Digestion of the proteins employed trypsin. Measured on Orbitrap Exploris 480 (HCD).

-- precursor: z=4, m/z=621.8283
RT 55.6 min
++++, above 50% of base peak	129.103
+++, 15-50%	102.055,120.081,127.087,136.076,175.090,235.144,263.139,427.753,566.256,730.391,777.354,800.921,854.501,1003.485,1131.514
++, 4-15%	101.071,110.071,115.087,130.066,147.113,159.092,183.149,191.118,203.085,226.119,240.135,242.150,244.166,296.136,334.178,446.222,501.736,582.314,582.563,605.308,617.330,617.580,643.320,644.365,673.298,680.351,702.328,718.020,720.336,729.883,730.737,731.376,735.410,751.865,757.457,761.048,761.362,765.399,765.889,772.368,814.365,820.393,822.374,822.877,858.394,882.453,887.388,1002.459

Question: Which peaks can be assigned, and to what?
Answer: E immonium at 102.055 | H immonium at 110.071 | F immonium at 120.081 | y1-H2O at 129.103 | y1 at 147.113 | y2 at 244.166 | b3 at 296.136 | y8^2 at 427.753 | y21^4 at 582.314 | y21^4+i at 582.563 | parent-H2O^4 at 617.330 | parent-NH3^4 at 617.580 | b18^3 at 643.320 | y6 at 644.365 | b6 at 673.298 | b13^2 at 702.328 | y20^3 at 730.391 | y14^2 at 735.410 | b14^2 at 751.865 | y7 at 757.457 | b7 at 772.368 | y8 at 854.501 | b8 at 887.388

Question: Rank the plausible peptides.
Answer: TGHTEFVDKTSEAVKPISLEAPK, 99%